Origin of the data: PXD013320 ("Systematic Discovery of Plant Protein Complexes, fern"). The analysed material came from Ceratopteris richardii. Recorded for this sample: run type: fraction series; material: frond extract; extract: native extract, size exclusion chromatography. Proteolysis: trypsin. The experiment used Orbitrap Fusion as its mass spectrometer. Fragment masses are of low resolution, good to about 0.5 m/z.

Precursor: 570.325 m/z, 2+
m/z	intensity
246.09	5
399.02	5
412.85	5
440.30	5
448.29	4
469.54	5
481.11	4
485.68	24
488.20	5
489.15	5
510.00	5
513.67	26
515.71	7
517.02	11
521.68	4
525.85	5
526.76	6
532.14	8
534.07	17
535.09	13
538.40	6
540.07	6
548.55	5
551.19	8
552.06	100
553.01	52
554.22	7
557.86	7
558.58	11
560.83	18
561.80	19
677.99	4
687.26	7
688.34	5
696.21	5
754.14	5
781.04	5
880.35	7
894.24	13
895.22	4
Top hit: IPEIGLVGDAR
How sure: 0.90
Also possible: -
Backbone bonds with an ion: 5 of 10; From protein: 2-hydroxyacyl-CoA lyase (KP509_25G075700, A0A8T2RUJ0); Protein's organism: Ceratopteris richardii; Measured neutral mass: 1138.635 Da; Stretches of unproven order: P2-I4, V7-D9, A10-R11
Annotation:
513.67 y10++
560.83 p-H2O++
894.24 b9
517.02 y5
687.26 y7
510.00 b5
246.09 y2
895.22 b9 iso1